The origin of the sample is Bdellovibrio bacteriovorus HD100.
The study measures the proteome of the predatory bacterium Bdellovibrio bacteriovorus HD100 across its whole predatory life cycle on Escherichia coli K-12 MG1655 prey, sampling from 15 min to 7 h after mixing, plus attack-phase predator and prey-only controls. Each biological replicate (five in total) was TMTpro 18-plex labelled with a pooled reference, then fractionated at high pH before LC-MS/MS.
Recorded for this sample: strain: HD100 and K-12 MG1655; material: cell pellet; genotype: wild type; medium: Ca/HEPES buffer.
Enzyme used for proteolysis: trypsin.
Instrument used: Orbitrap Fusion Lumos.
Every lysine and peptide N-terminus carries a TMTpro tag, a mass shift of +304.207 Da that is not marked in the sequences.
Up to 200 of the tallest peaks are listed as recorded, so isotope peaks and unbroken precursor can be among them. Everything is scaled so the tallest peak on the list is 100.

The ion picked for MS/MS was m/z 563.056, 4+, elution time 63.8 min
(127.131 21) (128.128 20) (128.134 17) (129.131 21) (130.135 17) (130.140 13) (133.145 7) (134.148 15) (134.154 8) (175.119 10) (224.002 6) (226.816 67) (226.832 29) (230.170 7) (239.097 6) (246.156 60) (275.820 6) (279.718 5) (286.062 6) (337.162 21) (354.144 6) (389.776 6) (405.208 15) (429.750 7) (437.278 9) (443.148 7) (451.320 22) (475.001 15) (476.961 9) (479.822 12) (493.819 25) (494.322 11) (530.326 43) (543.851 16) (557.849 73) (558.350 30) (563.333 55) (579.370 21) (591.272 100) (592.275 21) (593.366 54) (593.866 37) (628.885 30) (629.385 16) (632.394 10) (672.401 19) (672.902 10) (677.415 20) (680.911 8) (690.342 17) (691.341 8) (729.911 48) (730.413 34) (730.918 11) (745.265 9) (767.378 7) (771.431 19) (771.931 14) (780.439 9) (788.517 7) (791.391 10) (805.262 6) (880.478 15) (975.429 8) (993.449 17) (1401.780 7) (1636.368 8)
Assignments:
m/z 175.119: y1 +R
m/z 405.208: y3 +TE
m/z 591.272: y5 +GE
m/z 690.342: y6 +V
m/z 791.391: y7 +T
m/z 993.449: y9 +SD
m/z 437.278: b5(2+)
m/z 493.819: b6(2+) +I
m/z 557.849: b7(2+) +Q
m/z 593.366: b8(2+) +A
m/z 628.885: b9(2+) +A
m/z 672.401: b10(2+) +S
m/z 729.911: b11(2+) +D
m/z 780.439: b12(2+) +T
m/z 337.162: y6-17(2+)
m/z 975.429: y9-18
m/z 771.431: b12-18(2+)
m/z 127.131: tag reporter
m/z 128.128: tag reporter
m/z 128.134: tag reporter
m/z 129.131: tag reporter
m/z 130.135: tag reporter
m/z 130.140: tag reporter
m/z 133.145: tag reporter
m/z 134.148: tag reporter
m/z 134.154: tag reporter
m/z 494.322: b6(2+)+i
m/z 558.350: b7(2+)+i
m/z 592.275: y5+i
m/z 593.866: b8(2+)+i
m/z 629.385: b9(2+)+i
m/z 672.902: b10(2+)+i
m/z 691.341: y6+i
m/z 730.413: b11(2+)+i
m/z 730.918: b11(2+)+2i
m/z 771.931: b12-18(2+)+i
Putative peptide: LRELGIQAASDTVGETER (very high)
PTMs: only the fixed ones | Calculated monoisotopic mass: 2248.1984 Da | Backbone bonds with an ion: 11 of 17 | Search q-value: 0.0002 | Order taken from the database: L1-G5, G14-E15, T16-E17